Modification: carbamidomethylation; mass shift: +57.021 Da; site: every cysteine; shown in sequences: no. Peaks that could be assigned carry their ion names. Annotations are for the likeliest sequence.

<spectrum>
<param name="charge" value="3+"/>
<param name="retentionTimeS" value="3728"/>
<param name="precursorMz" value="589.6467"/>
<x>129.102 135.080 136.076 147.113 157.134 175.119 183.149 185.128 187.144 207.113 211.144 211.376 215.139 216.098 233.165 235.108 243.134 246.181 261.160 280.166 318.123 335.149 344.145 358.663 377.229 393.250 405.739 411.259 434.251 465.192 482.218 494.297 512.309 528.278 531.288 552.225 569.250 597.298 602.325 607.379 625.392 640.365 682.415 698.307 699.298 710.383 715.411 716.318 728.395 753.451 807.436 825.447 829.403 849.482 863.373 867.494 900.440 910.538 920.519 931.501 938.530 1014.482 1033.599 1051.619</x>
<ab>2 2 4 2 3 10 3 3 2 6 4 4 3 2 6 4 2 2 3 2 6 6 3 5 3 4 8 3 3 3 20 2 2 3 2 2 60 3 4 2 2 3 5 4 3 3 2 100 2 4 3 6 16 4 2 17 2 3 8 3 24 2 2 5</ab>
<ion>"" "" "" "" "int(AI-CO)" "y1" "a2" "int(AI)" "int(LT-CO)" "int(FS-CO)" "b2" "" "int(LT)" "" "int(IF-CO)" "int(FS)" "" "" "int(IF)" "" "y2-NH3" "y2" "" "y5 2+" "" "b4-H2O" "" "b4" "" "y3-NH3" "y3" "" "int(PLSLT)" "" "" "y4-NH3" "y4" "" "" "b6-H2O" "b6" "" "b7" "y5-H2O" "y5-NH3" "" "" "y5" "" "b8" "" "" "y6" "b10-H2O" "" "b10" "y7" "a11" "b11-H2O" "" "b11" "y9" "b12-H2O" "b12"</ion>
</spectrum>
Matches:
  LPLSLTGAGGAIFSFCR (0.95)
Modifications: only the fixed ones
Molecular formula: C80H127N21O22S
Precursor mass error: -0.1 ppm
Share of listed intensity explained: 82%
Protein match: Orotidine 5'-phosphate decarboxylase (pyrF, Q0K6Y9)
Location: 29-45
Taxon: Cupriavidus necator
Stretches of unproven order: L1-P2, L3-S4, L5-T6

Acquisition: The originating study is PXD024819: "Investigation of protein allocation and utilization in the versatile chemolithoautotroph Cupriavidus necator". In terms of species, the sample is from Cupriavidus necator H16. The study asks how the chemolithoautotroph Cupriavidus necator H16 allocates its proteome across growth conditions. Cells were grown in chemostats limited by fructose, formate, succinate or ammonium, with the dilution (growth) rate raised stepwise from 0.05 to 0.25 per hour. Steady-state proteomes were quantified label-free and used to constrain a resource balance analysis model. Bead-beating lysis in urea/TEAB, DTT reduction, chloroacetamide alkylation, Lys-C and trypsin digestion, SPE cleanup; nanoLC C18 (50 cm) 90 min gradient on Q Exactive HF, data-dependent top-8 acquisition, label-free. Experimental condition: strain: H16 (DSM 428); genome: GCA_000009285.2; material: whole cells; setting: chemostat steady state; medium: minimal medium, ammonium limitation (fructose carbon source); dilution rate: 0.20 per hour. The enzyme used for digestion was trypsin. Precursors were fragmented using HCD; instrument: Q Exactive HF.